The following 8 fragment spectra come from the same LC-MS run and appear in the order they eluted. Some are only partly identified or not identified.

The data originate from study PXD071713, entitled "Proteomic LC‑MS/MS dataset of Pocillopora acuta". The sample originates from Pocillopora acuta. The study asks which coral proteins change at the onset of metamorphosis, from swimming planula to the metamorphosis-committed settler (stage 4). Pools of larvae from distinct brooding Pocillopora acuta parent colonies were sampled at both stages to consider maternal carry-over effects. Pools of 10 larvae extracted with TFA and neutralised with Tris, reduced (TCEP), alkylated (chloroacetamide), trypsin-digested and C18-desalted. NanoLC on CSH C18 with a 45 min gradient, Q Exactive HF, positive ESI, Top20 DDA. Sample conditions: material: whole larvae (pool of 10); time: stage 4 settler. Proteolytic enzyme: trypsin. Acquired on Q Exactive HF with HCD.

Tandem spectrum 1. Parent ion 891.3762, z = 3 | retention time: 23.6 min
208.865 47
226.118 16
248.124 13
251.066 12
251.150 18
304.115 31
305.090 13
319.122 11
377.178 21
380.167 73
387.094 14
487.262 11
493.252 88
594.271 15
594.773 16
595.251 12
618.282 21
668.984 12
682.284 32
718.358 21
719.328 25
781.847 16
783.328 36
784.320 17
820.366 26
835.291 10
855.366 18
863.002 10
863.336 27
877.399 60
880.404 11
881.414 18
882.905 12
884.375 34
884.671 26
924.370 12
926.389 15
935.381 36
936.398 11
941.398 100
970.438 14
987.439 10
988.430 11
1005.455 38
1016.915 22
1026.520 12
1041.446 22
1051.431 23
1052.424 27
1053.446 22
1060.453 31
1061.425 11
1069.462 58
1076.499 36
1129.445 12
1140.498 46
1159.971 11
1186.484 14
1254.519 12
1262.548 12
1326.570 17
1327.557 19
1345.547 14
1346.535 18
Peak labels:
y3 +SDR: 377.178
y5 +AM[Oxidation]: 595.251
y6 +S: 682.284
y7 +T: 783.328
y8 +T: 884.375
y9 +G: 941.398
y10 +Q: 1069.462
y11 +A: 1140.498
y12 +W: 1326.570
b3 +NQH: 380.167
b4 +I: 493.252
b6 +PQ: 718.358
b7 +Y: 881.414
b8 +C[Carbamidomethyl]: 1041.446
b11 +GSC[Carbamidomethyl]: 1345.547
y6-64: 618.282
y7-64: 719.328
y9-64: 877.399
y9-17: 924.370
y10-64: 1005.455
y10-18: 1051.431
y10-17: 1052.424
y11-64: 1076.499
b16-17^2+: 936.398
internal PQ: 226.118
internal HI: 251.150
internal C[Carbamidomethyl]GS: 305.090
Interpretation: NQHIPQYC[Carbamidomethyl]GSC[Carbamidomethyl]WAQGTTSAM[Oxidation]SDR as its M+1 isotope
Probability correct: 99%
Lower-ranked matches: nothing close
Monoisotopic mass: 2670.1010 Da
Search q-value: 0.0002
Residues the ladder does not order: N1-H3, P5-Q6, G9-C11, A19-M20, S21-R23

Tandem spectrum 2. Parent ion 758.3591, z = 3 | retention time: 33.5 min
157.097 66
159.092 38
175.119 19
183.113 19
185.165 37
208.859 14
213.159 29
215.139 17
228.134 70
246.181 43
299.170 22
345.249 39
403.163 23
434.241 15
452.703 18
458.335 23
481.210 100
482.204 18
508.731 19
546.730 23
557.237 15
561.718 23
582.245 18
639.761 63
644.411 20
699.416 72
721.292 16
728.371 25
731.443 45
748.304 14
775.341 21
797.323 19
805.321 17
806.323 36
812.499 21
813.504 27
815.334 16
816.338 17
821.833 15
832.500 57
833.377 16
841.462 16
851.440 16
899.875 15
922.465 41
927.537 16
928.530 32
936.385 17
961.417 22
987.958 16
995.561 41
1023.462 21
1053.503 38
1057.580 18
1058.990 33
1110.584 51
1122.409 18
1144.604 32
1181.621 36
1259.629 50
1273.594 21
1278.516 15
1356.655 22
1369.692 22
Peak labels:
y2 +VK: 246.181
y3 +V: 345.249
y4 +I: 458.335
y5 +W: 644.411
y6 +S: 731.443
y7 +T: 832.500
y8 +Y: 995.561
y9 +D: 1110.584
y10 +A: 1181.621
y12 +GM: 1369.692
y17^2+: 987.958
y18^2+ +A: 1023.462
y19^2+ +A: 1058.990
b2 +GV: 157.097
b3 +A: 228.134
b4 +A: 299.170
b8: 775.341
b9^2+ +E: 452.703
b10 +G: 961.417
b10^2+: 481.210
b11^2+ +M: 546.730
b12^2+ +A: 582.245
b13 +D: 1278.516
b13^2+: 639.761
b14^2+ +Y: 721.292
b16^2+ +TS: 815.334
b16-18^2+: 806.323
internal IV-28: 185.165
internal IV: 213.159
imm. W: 159.092
Interpretation: GVAASHDHEGMADYTSWIVVK
Probability correct: 75%
Lower-ranked matches: nothing close

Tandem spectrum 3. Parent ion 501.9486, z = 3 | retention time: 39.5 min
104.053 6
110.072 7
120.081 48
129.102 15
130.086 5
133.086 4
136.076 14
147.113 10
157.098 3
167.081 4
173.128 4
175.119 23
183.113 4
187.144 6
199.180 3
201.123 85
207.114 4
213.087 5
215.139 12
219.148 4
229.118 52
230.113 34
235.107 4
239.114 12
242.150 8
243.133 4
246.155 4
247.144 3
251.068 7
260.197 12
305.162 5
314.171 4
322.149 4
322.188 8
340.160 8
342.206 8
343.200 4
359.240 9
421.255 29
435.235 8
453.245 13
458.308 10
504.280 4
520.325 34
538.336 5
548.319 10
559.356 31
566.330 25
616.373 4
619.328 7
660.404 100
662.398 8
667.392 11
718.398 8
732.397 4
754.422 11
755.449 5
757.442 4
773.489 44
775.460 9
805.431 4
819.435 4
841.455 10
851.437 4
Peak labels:
y1 +K: 147.113
y2 +I: 260.197
y5 +TEE: 619.328
y6 +V: 718.398
b2 +IE: 243.133
b3 +A: 314.171
y1-18: 129.102
y1-17: 130.086
a2: 215.139
imm. M: 104.053
Interpretation: IEALQMVVTEEIK as its M+1 isotope
Probability correct: 60%
Lower-ranked matches: nothing close

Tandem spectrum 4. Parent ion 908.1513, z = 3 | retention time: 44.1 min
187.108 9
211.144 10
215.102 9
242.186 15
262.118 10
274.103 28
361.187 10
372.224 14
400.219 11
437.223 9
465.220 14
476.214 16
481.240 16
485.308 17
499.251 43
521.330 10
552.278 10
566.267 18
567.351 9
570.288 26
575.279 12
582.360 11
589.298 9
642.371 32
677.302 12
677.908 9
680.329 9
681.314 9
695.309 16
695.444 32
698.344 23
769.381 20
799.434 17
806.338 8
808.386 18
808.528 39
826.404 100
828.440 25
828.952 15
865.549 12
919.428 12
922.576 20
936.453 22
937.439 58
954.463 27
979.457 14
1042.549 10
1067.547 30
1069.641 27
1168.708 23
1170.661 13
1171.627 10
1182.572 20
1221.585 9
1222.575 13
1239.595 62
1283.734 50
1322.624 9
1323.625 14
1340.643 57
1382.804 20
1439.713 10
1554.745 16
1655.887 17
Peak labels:
y4: 499.251
y5 +A: 570.288
y6 +Q: 698.344
y7 +A: 769.381
y8 +G: 826.404
y9 +Q: 954.463
y10 +L: 1067.547
y11 +D: 1182.572
y12 +G: 1239.595
y13 +T: 1340.643
y14 +V: 1439.713
y15 +D: 1554.745
b2 +IK: 242.186
b5 +VGS: 485.308
b6 +P: 582.360
b7 +L: 695.444
b8 +I: 808.528
b9 +G: 865.549
b10 +G: 922.576
b11 +F: 1069.641
b12 +V: 1168.708
b13 +D: 1283.734
b13^2+: 642.371
b14 +V: 1382.804
b17 +TGD: 1655.887
y4-18: 481.240
y5-18: 552.278
y6-18: 680.329
y6-17: 681.314
y9-18: 936.453
y9-17: 937.439
y12-18: 1221.585
y12-17: 1222.575
y13-18: 1322.624
y13-17: 1323.625
internal VD-28: 187.108
internal PL: 211.144
internal VD: 215.102
internal GGF: 262.118
internal TGD: 274.103
internal GGFV: 361.187
internal KVGS: 372.224
Interpretation: IKVGSPLIGGFVDVTGDLQGAQAHTEL
Probability correct: 75%
Lower-ranked matches: nothing close

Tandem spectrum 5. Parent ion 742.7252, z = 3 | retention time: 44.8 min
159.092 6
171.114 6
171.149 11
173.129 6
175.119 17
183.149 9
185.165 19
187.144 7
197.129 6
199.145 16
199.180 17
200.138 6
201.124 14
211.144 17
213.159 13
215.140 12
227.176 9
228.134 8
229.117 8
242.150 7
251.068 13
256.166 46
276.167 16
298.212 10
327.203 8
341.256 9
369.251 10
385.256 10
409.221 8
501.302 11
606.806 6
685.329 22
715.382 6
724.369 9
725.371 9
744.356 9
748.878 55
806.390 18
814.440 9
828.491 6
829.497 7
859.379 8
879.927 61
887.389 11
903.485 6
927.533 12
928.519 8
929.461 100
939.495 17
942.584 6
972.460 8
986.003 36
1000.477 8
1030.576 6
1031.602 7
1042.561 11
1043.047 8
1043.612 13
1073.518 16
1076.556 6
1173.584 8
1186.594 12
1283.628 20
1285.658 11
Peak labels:
y1 +R: 175.119
y3 +SF: 409.221
y5 +FE: 685.329
y7 +SD: 887.389
y8 +I: 1000.477
y11 +PSV: 1283.628
y13^2+ +GR: 748.878
y14^2+ +N[Deamidated]: 806.390
y15^2+ +F: 879.927
y16^2+ +V: 929.461
y17^2+ +I: 986.003
b3 +AAL: 256.166
b4 +I: 369.251
a4: 341.256
internal IS-28: 173.129
internal IV-28: 185.165
internal LI-28: 199.180
internal IS: 201.124
internal IV: 213.159
internal LI: 227.176
internal ALI: 298.212
Interpretation: AALIVFN[Deamidated]GRPSVISDFESFR
Probability correct: 99%
Lower-ranked matches: nothing close
Monoisotopic mass: 2225.1481 Da
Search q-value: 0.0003
Residues the ladder does not order: A1-L3, G8-R9, P10-V12, S14-D15, F16-E17, S18-F19

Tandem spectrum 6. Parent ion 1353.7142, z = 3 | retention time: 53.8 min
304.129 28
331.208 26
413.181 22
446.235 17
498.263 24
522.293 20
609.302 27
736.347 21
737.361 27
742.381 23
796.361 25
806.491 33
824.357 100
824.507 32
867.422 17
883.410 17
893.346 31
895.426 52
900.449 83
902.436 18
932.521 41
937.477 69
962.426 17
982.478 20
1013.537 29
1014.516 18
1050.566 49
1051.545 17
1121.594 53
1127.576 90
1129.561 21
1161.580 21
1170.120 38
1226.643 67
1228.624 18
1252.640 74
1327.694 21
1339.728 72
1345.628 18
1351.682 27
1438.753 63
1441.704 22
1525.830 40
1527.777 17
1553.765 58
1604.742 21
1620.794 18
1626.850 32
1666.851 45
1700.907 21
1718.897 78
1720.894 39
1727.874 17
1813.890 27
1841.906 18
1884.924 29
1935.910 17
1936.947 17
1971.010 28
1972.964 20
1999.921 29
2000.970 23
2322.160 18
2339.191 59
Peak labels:
y4: 522.293
y6 +GY: 742.381
y8 +GT: 900.449
y9 +I: 1013.537
y10 +N: 1127.576
y11 +V: 1226.643
y12 +L: 1339.728
y14 +SV: 1525.830
y18: 1971.010
y21^2+ +GTL: 1121.594
y22 +P: 2339.191
y22^2+: 1170.120
y31^2+: 1666.851
b16: 1718.897
y8-17: 883.410
y9-18^2+: 498.263
y22-17: 2322.160
b14-18: 1438.753
b16-18: 1700.907
Interpretation: ESGKPILVPLTSSM[Oxidation]YVPGTLENTTSVLVNIGTGYFVEK as its M+2 isotope
Probability correct: 85%
Lower-ranked matches: nothing close
Monoisotopic mass: 4056.1017 Da
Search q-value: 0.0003
Residues the ladder does not order: E1-L7, V8-V16, G18-L20, E21-T24, S25-V26, G31-T32, G33-Y34, F35-K38

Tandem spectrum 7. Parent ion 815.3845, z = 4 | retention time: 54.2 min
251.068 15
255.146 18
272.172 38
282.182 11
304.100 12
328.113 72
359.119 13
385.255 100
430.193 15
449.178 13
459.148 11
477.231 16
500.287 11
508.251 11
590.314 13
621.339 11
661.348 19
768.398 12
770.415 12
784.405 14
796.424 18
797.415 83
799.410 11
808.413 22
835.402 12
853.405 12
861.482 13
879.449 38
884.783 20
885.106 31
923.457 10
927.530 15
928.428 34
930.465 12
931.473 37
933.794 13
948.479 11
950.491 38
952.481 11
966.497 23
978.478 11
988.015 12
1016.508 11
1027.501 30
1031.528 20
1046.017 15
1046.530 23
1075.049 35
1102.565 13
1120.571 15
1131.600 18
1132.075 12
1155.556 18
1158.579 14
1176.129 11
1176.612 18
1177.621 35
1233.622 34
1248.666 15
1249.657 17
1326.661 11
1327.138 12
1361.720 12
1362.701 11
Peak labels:
y4: 508.251
y5 +L: 621.339
y6 +F: 768.398
y7 +C[Carbamidomethyl]: 928.428
y8 +V: 1027.501
y9 +Q: 1155.556
y17^2+: 1046.017
y18^2+ +I: 1102.565
y19^3+ +F: 784.405
y20^2+ +D: 1233.622
y21^2+ +W: 1326.661
y21^3+: 884.783
y22^3+ +F: 933.794
b3 +DPD: 328.113
b4 +M: 459.148
y15-17^2+: 930.465
internal FWD: 449.178
internal DFIT: 477.231
Interpretation: DPDMFWDFITLRPETTHQVC[Carbamidomethyl]FLFADR as its M+1 isotope
Probability correct: 99%
Lower-ranked matches: nothing close
Monoisotopic mass: 3256.5110 Da
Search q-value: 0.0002
Residues the ladder does not order: D1-D3, T10-H17, F23-R26

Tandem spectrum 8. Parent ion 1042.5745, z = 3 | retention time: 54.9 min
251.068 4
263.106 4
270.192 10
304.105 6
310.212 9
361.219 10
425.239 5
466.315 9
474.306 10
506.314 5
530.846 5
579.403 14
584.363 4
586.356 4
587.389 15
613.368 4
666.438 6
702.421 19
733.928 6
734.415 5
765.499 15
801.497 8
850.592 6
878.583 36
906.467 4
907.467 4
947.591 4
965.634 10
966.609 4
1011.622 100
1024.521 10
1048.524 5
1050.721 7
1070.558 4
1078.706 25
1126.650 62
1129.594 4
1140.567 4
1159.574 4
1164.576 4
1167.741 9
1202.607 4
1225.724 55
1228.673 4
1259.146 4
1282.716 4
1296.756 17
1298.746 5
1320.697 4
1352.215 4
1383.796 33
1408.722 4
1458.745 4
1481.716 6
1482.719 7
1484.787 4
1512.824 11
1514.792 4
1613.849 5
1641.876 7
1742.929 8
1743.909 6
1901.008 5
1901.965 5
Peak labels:
b2 +RI: 270.192
b4 +PV: 466.315
b5 +I: 579.403
b6 +S: 666.438
b7 +V: 765.499
b8 +I: 878.583
b10 +SI: 1078.706
y25-18^2+: 1320.697
b9-18: 947.591
b9-18^2+: 474.306
b10-18^2+: 530.846
a8: 850.592
internal IPV: 310.212
internal VDPL: 425.239
Interpretation: RIPVISVISIMGTTEESAVDPLVDILSIR as its M+2 isotope
Probability correct: 60%
Lower-ranked matches: nothing close